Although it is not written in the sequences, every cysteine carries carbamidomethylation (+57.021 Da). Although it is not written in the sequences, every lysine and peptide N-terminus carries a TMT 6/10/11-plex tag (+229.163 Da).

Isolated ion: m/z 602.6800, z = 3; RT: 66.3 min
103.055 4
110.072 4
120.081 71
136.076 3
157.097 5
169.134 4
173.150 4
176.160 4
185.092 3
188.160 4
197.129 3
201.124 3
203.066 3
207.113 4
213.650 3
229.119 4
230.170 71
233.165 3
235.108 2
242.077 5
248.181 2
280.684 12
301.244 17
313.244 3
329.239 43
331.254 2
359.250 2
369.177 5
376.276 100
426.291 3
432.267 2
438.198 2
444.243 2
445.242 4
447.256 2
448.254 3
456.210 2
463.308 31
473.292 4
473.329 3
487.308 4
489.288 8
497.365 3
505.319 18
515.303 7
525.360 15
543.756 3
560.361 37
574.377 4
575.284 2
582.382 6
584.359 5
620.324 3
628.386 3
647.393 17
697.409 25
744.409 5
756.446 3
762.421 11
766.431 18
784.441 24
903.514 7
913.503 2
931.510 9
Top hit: VPVGDSFLDSPSK (high, 90%)
Modifications: only the fixed ones
Calculated mass: 1804.9977 Da
Precursor mass error: +11.3 ppm
Intensity explained: 82%
Neutral mass: 1805.018 Da
Marked peaks: 120.08 [imm F], 157.10 [int. VG], 169.13 [int. PV-CO], 185.09 [int. SP], 197.13 [int. PV], 201.12 [int. LD-CO], 203.07 [int. DS], 207.11 [int. SF-CO], 229.12 [int. LD], 230.17 [tag ion], 235.11 [int. SF], 280.68 [y3(2+)], 301.24 [a1], 329.24 [b1], 359.25 [y1-NH3], 369.18 [int. PVGD], 376.28 [y1], 426.29 [b2], 456.21 [int. PVGDS], 463.31 [y2], 497.37 [a3], 525.36 [b3], 560.36 [y3], 582.38 [b4], 647.39 [y4], 697.41 [b5], 744.41 [y5-H2O], 756.45 [a6], 762.42 [y5], 766.43 [b6-H2O], 784.44 [b6], 903.51 [a7], 913.50 [b7-H2O], 931.51 [b7]

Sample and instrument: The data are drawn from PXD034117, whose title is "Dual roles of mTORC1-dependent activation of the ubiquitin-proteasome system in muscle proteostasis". Species: Mus musculus. Experimental condition: material: skeletal muscle. The sample was digested using trypsin. Tandem mass spectra were obtained on Q Exactive HF.